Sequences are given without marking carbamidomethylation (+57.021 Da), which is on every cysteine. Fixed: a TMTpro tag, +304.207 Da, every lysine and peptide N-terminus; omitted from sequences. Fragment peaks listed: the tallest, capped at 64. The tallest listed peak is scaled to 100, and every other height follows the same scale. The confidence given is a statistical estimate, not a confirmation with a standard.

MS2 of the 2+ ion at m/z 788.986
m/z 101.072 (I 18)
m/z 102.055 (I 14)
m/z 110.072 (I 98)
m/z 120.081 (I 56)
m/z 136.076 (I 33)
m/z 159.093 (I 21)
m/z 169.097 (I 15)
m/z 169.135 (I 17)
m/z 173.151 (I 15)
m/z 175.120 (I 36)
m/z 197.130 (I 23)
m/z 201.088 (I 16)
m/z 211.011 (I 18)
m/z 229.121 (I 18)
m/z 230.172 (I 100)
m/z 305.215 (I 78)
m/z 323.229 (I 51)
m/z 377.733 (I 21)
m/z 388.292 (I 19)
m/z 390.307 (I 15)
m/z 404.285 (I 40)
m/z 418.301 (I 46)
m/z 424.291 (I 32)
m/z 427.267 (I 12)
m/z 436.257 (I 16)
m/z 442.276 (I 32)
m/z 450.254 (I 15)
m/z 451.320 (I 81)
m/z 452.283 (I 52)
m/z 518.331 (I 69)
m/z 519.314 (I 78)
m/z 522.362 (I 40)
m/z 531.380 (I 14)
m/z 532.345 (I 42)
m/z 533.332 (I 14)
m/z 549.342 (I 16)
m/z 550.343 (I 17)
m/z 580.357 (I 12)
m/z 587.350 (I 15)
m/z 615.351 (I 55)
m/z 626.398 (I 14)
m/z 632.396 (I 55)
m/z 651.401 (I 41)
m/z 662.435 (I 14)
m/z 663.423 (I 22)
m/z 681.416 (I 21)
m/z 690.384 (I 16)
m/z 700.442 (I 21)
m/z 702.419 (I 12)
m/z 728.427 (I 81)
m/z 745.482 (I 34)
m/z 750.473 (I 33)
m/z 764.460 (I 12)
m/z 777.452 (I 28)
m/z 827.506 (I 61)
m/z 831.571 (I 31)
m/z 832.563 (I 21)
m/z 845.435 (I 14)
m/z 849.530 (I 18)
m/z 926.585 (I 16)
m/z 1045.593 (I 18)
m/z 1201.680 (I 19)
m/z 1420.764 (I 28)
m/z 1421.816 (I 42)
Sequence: FYLVVEAK - 99%
From protein: Protocadherin Fat 3 (Fat3, Q8BNA6)
Residues: 3306-3313
Taxon: Mus musculus
Order not shown by the fragments: none
Peak identities:
y1	451.32
b3	728.43
intact tag	305.22
b4	827.51
immonium F	120.08
b2	615.35
b1	452.28
y3	651.40
y2	522.36
immonium Y	136.08
y4	750.47
a1	424.29
a3	700.44
y5	849.53
b5	926.59
a2	587.35
immonium E	102.06

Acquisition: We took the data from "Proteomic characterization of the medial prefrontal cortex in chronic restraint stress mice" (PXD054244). Taxonomy: Mus musculus. Conditions of this sample: material: medial prefrontal cortex. Peptides were generated by digestion with trypsin. Mass spectrometer used: Orbitrap Fusion Lumos.